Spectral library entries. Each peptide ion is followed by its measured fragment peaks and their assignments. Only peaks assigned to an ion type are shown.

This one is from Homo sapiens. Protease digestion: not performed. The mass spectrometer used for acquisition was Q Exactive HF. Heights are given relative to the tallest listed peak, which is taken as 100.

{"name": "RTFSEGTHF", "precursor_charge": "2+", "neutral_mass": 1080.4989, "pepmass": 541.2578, "peak_list": [[84.04, 5, "Imm-E-H2O"], [102.06, 3, "Imm-E"], [110.07, 100, "Imm-H"], [120.08, 48, "Imm-F"], [239.12, 2, "int. TH"], [285.14, 4, "y2-H2O"], [303.14, 16, "y2"], [404.19, 1, "y3"], [461.21, 1, "y4"], [621.30, 6, "b5"], [678.32, 5, "b6"], [751.37, 19, "a7"], [761.36, 17, "b7-H2O"], [779.37, 34, "b7"], [916.43, 2, "b8"]]}
Confidence: 95%

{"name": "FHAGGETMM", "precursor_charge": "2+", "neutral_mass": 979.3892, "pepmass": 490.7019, "peak_list": [[74.06, 9, "Imm-T"], [84.04, 5, "Imm-E-H2O"], [102.06, 6, "Imm-E"], [104.05, 100, "Imm-M"], [120.08, 6, "Imm-F"], [150.06, 79, "y1"], [257.14, 3, "a2"], [281.10, 10, "y2"], [285.14, 34, "b2"], [356.17, 12, "b3"], [413.19, 2, "b4"], [470.21, 3, "b5"], [571.26, 3, "a6"], [599.26, 14, "b6"], [672.31, 5, "a7"], [682.30, 26, "b7-H2O"], [700.30, 18, "b7"], [831.35, 3, "b8"]]}
Confidence: 99%

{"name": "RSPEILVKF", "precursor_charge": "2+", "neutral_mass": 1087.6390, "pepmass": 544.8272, "peak_list": [[84.04, 4, "Imm-E-H2O"], [84.08, 62, "Imm-K-NH3"], [86.10, 52, "Imm-L/I"], [101.11, 4, "Imm-K"], [120.08, 16, "Imm-F"], [166.09, 4, "y1"], [228.17, 11, "int. VK"], [277.16, 8, "y2-NH3"], [294.18, 36, "y2"], [470.23, 26, "b4"], [583.32, 38, "b5"], [668.41, 30, "a6"], [696.41, 94, "b6"], [767.48, 74, "a7"], [795.47, 100, "b7"]]}
Confidence: 99%

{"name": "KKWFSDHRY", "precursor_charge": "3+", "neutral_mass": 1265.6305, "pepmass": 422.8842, "peak_list": [[88.04, 3, "Imm-D"], [101.11, 6, "a1"], [110.07, 24, "Imm-H"], [120.08, 25, "Imm-F"], [129.10, 100, "b2++"], [136.08, 23, "Imm-Y"], [159.09, 27, "Imm-W"], [238.12, 3, "y3++"], [294.17, 6, "int. HR"], [315.18, 6, "int. KW"], [338.18, 7, "y2"], [475.24, 84, "y3"], [590.27, 7, "y4"], [659.30, 4, "y5-H2O"], [677.30, 22, "y5"], [824.37, 48, "y6"], [1010.45, 17, "y7"]]}
Confidence: 99%

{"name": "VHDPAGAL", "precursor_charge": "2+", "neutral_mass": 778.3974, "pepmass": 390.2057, "peak_list": [[70.07, 10, "Imm-P"], [86.10, 100, "Imm-L/I"], [110.07, 8, "Imm-H"], [132.10, 97, "y1"], [203.14, 13, "y2"], [237.13, 19, "b2"], [253.09, 13, "int. HD"], [297.15, 9, "int. PAGA"], [352.16, 29, "b3"], [577.27, 12, "b6"]]}
Confidence: 90%

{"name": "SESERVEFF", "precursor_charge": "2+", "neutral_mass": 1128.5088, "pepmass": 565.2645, "peak_list": [[84.04, 19, "Imm-E-H2O"], [102.06, 13, "Imm-E"], [120.08, 100, "Imm-F"], [166.09, 70, "y1"], [189.09, 23, "a2"], [199.07, 5, "b2-H2O"], [217.08, 17, "b2"], [313.15, 15, "y2"], [589.26, 7, "b5"], [688.33, 5, "b6"], [789.37, 7, "a7"], [817.37, 44, "b7"], [913.44, 56, "y7"], [936.44, 7, "a8"], [964.44, 19, "b8"]]}
Confidence: 95%